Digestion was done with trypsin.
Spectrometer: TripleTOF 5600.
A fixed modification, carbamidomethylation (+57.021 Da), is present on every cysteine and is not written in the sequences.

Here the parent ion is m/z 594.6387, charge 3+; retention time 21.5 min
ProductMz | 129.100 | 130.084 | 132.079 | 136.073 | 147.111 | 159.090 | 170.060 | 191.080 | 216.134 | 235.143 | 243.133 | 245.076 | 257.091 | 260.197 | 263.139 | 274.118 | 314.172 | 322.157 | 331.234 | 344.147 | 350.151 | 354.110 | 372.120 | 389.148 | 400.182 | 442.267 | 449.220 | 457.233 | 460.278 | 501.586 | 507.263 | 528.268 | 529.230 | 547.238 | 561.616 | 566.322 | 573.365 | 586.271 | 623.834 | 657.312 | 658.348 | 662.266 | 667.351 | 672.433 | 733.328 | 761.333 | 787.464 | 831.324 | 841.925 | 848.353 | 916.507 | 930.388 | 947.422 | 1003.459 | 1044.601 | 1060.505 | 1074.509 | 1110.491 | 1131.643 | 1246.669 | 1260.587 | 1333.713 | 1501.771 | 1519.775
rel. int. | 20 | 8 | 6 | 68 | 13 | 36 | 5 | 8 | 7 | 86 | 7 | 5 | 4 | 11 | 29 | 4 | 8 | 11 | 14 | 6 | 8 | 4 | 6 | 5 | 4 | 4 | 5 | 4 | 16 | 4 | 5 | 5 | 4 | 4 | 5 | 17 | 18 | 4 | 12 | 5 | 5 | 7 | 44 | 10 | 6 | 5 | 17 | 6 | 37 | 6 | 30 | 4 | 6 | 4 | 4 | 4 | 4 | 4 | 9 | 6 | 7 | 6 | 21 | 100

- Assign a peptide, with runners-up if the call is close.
  VYWSDSKEDVIEAIK
Conf.: 99%

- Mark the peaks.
  147.111,y(1)
159.090,imm W
216.134,int. SK
235.143,a(2)
243.133,int. IE
260.197,y(2)
263.139,b(2)
274.118,int. WS
314.172,int. IEA
322.157,int. YW-CO
331.234,y(3)
344.147,int. EDV
350.151,int. YW
389.148,int. WSD
442.267,y(4)-H2O
449.220,b(3)
457.233,int. EDVI
460.278,y(4)
507.263,y(13)^3
547.238,b(9)-NH3^2
561.616,y(14)^3
566.322,y(10)^2
573.365,y(5)
623.834,y(11)^2
658.348,y(12)-H2O^2
667.351,y(12)^2
672.433,y(6)
787.464,y(7)
841.925,y(14)^2
916.507,y(8)
1044.601,y(9)
1110.491,b(9)
1131.643,y(10)
1246.669,y(11)
1333.713,y(12)
1501.771,y(13)-H2O
1519.775,y(13)